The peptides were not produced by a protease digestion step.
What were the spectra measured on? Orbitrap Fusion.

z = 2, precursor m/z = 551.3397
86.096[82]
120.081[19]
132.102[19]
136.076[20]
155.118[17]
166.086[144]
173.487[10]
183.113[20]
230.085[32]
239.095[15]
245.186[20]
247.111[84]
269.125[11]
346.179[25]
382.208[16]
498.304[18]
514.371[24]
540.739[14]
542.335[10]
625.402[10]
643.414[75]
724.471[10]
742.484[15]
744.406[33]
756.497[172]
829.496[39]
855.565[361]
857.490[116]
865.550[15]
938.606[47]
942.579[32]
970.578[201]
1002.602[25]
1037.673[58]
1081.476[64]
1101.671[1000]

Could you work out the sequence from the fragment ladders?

The precursor at m/z 551.3397 with charge 2+ has a neutral mass of 1100.665 Da.

y ladder, read from the C-terminal end, beginning with water plus a proton (19.018):
y1 132.102: +113.084 = L/I
y2 245.186: +113.084 = L/I
y4 514.371: +269.185 = a gap that fits L/I + R (order open)
y5 643.414: +129.043 = E
y6 756.497: +113.083 = L/I
y7 855.565: +99.068 = V
y8 1002.602: +147.037 = M(+15.99)
Difference between MH+ and the last y ion: 99.07 = V

b-ion series, N-terminus onward, starting at 1.007 (a proton):
b2 247.111: +246.104 = a gap that fits M(+15.99) + V (order open)
b3 346.179: +99.068 = V
b ion 744.406: +398.227 = a gap, left open
b ion 857.490: +113.084 = L/I
b ion 970.578: +113.088 = L/I
Taking water and the last b ion from MH+ leaves 113.08 = L/I

Between the cleavages of b 744.406 and y 514.371, by the precursor mass: 156.10 = R

The spectrum is assigned to VM(ox)VLERILL, calculated mass 1100.663 Da. These steps cannot tell L from I.

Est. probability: 99%
Marked peaks:
  132.10 y1
  245.19 y2
  514.37 y4
  643.41 y5
  756.50 y6
  855.57 y7
  1002.60 y8
  247.11 b2
  346.18 b3
  744.41 b6
  857.49 b7
  970.58 b8
  625.40 y5-18
  938.61 y8-64
  183.11 b2-64
  829.50 a7
  942.58 a8
  542.34 prec-18^2
  1101.67 prec
  498.30 int(VLER)
  86.10 Imm-L/I